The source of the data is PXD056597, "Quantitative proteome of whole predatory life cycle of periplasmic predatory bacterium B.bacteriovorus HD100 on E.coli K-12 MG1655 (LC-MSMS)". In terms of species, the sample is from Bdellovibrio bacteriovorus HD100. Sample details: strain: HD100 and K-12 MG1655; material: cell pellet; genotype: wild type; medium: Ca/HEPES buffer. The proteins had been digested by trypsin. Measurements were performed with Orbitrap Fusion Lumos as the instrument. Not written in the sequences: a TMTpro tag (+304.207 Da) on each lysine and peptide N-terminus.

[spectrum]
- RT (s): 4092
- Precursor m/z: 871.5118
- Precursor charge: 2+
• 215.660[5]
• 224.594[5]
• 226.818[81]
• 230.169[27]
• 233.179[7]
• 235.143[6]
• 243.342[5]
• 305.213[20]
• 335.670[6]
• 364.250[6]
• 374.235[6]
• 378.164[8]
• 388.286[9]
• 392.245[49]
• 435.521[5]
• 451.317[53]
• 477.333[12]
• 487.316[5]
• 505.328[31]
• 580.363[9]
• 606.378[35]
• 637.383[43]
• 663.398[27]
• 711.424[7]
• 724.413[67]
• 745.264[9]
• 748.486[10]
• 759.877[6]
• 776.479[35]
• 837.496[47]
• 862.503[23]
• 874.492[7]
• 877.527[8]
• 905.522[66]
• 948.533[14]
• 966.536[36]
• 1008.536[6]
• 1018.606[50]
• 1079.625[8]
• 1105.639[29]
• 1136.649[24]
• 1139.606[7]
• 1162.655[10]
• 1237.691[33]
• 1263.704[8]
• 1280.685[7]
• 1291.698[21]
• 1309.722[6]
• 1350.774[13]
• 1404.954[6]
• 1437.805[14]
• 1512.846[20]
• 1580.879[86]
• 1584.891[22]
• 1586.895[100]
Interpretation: SITGLELSGEK 80%; SITGLEISGEK 15%
The sequence fits with Ile and with Leu.
Measured neutral mass: 1741.009 Da
Labelled peaks for the first candidate:
| m/z | ion |
|---|---|
| 305.213 | intact tag |
| 364.250 | a1 |
| 392.245 | b1 |
| 451.317 | y1 |
| 477.333 | a2 |
| 487.316 | b2-H2O |
| 505.328 | b2 |
| 580.363 | y2 |
| 606.378 | b3 |
| 637.383 | y3 |
| 663.398 | b4 |
| 724.413 | y4 |
| 748.486 | a5 |
| 776.479 | b5 |
| 837.496 | y5 |
| 862.503 | precursor-H2O²⁺ |
| 877.527 | a6 |
| 905.522 | b6 |
| 948.533 | y6-H2O |
| 966.536 | y6 |
| 1018.606 | b7 |
| 1079.625 | y7 |
| 1105.639 | b8 |
| 1136.649 | y8 |
| 1162.655 | b9 |
| 1237.691 | y9 |
| 1263.704 | a10 |
| 1291.698 | b10 |
| 1350.774 | y10 |